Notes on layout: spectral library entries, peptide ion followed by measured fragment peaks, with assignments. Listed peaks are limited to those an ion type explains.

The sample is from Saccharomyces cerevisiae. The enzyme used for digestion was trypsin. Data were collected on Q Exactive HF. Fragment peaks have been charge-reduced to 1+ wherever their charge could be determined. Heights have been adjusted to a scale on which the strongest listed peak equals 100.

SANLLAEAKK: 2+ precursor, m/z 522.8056
	84.081 <10> Imm-K-NH3
	86.097 <18> Imm-L/I
	87.056 <69> Imm-N
	129.102 <49> y1-H2O
	130.087 <9> y1-NH3
	131.082 <100> a2
	147.113 <20> y1
	159.077 <72> b2
	185.129 <8> internal-LA
	186.088 <11> internal-AN
	199.181 <4> internal-LL-CO
	200.140 <66> internal-AK
	201.087 <7> internal-AE
	227.176 <2> internal-LL
	228.135 <19> internal-NL
	245.125 <8> a3
	255.109 <3> b3-H2O
	257.198 <4> y2-H2O
	272.124 <6> internal-AEA
	273.119 <79> b3
	275.208 <20> y2
	299.170 <5> internal-ANL
	314.170 <11> internal-LAE
	329.182 <5> internal-EAK
	341.221 <9> internal-NLL
	346.245 <29> y3
	358.208 <19> a4
	369.180 <3> b4-NH3
	385.209 <10> internal-LAEA
	386.204 <26> b4
	400.219 <6> internal-AEAK
	443.770 <3> y8(2+)
	457.282 <5> y4-H2O
	475.287 <16> y4
	482.263 <3> b5-NH3
	528.316 <4> y5-H2O
	546.325 <78> y5
	659.409 <89> y6
	772.493 <30> y7
	869.504 <7> y8-NH3
	886.535 <29> y8
Probability correct: 0.99